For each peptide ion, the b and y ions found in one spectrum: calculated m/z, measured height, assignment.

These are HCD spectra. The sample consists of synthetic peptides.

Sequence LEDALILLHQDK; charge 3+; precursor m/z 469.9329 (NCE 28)
147.11 | 9 "y(1)"
243.13 | 51 "b(2)"
262.14 | 10 "y(2)"
358.16 | 14 "b(3)"
390.20 | 12 "y(3)"
429.20 | 18 "b(4)"
433.76 | 14 "y(7)^2"
490.30 | 23 "y(8)^2"
525.82 | 17 "y(9)^2"
527.26 | 41 "y(4)"
542.28 | 15 "b(5)"
583.33 | 100 "y(10)^2"
640.34 | 44 "y(5)"
647.85 | 56 "y(11)^2"
753.43 | 94 "y(6)"
866.51 | 43 "y(7)"
979.59 | 8 "y(8)"

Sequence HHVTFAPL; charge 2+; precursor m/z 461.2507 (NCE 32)
132.10 | 5 "y(1)"
229.15 | 100 "y(2)"
275.13 | 22 "b(2)"
300.19 | 3 "y(3)"
311.66 | 1 "b(5)^2"
347.18 | 2 "b(6)^2"
374.19 | 8 "b(3)"
475.24 | 5 "b(4)"
622.31 | 10 "b(5)"
693.35 | 23 "b(6)"

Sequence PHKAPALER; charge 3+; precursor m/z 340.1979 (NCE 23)
175.12 | 19 "y(1)"
209.13 | 5 "y(3)^2"
217.63 | 16 "b(4)^2"
235.12 | 22 "b(2)"
266.16 | 30 "b(5)^2"
293.17 | 59 "y(5)^2"
301.67 | 22 "b(6)^2"
304.16 | 35 "y(2)"
328.69 | 3 "y(6)^2"
358.22 | 5 "b(7)^2"
363.21 | 8 "b(3)"
392.74 | 14 "y(7)^2"
417.25 | 65 "y(3)"
434.25 | 22 "b(4)"
461.27 | 100 "y(8)^2"
488.28 | 46 "y(4)"
585.34 | 32 "y(5)"
602.34 | 3 "b(6)"
656.37 | 24 "y(6)"
784.47 | 5 "y(7)"

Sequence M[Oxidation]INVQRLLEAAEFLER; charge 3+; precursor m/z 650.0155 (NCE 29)
175.12 | 5 "y(1)"
261.13 | 13 "b(2)"
304.16 | 4 "y(2)"
375.17 | 7 "b(3)"
379.70 | 16 "b(6)^2"
417.25 | 5 "y(3)"
436.24 | 13 "b(7)^2"
474.24 | 3 "b(4)"
492.79 | 5 "b(8)^2"
557.31 | 13 "b(9)^2"
564.31 | 18 "y(4)"
592.83 | 6 "b(10)^2"
628.34 | 2 "b(11)^2"
673.88 | 6 "y(11)^2"
693.36 | 20 "y(5)"
737.90 | 19 "y(12)^2"
758.40 | 3 "b(6)"
764.39 | 18 "y(6)"
787.44 | 21 "y(13)^2"
835.43 | 24 "y(7)"
844.46 | 100 "y(14)^2"
871.48 | 7 "b(7)"
901.00 | 12 "y(15)^2"
964.47 | 25 "y(8)"
984.57 | 4 "b(8)"
1077.56 | 5 "y(9)"
1113.61 | 2 "b(9)"

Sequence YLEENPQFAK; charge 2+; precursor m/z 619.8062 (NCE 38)
147.11 | 15 "y(1)"
218.15 | 15 "y(2)"
277.15 | 36 "b(2)"
295.67 | 3 "y(5)^2"
365.22 | 47 "y(3)"
406.20 | 5 "b(3)"
493.28 | 7 "y(4)"
535.24 | 1 "b(4)"
590.33 | 100 "y(5)"
704.37 | 21 "y(6)"
833.42 | 20 "y(7)"
962.46 | 39 "y(8)"
1075.54 | 8 "y(9)"